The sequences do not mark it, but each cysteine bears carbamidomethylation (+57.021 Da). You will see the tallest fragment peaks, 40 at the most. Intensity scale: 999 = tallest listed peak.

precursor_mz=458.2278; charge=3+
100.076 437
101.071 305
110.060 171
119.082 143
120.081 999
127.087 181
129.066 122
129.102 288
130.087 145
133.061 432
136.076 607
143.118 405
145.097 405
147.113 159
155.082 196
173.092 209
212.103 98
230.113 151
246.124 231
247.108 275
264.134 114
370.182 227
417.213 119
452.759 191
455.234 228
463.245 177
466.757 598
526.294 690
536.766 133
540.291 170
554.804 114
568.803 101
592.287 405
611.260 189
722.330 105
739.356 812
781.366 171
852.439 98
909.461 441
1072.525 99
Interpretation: ATQYGIFERCK
Certainty: high
Other possibilities: none
Molecular formula: C60H93N17O18S | Matched intensity: 56% | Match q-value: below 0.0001 | From protein: Palmitoyltransferase ZDHHC13 (Zdhhc13, Q9CWU2) | Protein's organism: Mus musculus | Measured neutral mass: 1371.662 Da | Stretches of unproven order: A1-T2, R9-C10
Annotated peaks:
147.113,y1+
463.245,y3+
592.287,y4+
739.356,y5+
370.182,y5++
852.439,y6+
909.461,y7+
455.234,y7++
1072.525,y8+
536.766,y8++
173.092,b2+
129.102,y1-H2O+
130.087,y1-NH3+
722.330,y5-NH3+
155.082,b2-H2O+
145.097,a2+
212.103,int. TQ-H2O
230.113,int. TQ
101.071,imm. Q
120.081,imm. F
136.076,imm. Y

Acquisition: Species sampled: Mus musculus. The peptides come from proteins digested with trypsin. Fragmentation was done with HCD.